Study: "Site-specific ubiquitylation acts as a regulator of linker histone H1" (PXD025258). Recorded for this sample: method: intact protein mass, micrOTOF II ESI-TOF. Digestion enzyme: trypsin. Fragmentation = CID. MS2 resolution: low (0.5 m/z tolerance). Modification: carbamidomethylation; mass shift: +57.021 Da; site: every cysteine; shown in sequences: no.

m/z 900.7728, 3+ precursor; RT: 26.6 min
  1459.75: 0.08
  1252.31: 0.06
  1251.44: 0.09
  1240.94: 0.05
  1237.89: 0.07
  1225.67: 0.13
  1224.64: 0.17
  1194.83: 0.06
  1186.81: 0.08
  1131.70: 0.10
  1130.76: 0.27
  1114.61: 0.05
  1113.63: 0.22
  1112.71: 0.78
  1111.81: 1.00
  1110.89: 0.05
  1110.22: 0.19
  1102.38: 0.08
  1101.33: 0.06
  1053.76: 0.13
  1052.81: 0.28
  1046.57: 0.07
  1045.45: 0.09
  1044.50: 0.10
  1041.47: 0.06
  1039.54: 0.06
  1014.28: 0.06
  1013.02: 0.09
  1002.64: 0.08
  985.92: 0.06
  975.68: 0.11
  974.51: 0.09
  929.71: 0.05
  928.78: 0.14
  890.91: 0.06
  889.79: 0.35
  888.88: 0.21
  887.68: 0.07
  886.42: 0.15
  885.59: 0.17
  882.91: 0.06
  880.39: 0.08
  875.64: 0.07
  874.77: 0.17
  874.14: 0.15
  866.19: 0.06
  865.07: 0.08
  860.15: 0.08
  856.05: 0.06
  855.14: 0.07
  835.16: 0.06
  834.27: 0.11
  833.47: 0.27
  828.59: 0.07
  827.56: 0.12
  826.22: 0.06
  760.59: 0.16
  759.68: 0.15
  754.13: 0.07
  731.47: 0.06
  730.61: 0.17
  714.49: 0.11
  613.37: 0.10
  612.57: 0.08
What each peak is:
613.37 y7
714.49 y8 +T
827.56 y9 +L
974.51 y10 +F
1459.75 y15
730.61 y15^2+
860.15 y17^2+ +MQ
1052.81 y20^2+ +TFH
1102.38 y21^2+ +V
1130.76 y22^2+ +G
1194.83 y23^2+ +Q
1251.44 y24^2+ +L
1044.50 b19^2+
833.47 b24^3+
1224.64 b11-NH3
928.78 y18^2+ or b17-H2O^2+
1225.67 b11-NH3 iso1
Leading candidate: QALQGVTFHMQPGEMAFLTGHSGAGK (prob. 0.99)
Modified residues: none
Chemical formula: C118H182N34O35S2
Monoisotopic mass: 2699.2948 Da
Precursor error: +0.6 ppm
Explained intensity: 27%
Bond coverage: 12 of 25
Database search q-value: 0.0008
Precursor neutral mass: 2699.297 Da
Residues the ladder does not order: Q1-A2, T7-H9, M10-Q11, P12-A16, G20-A24, G25-K26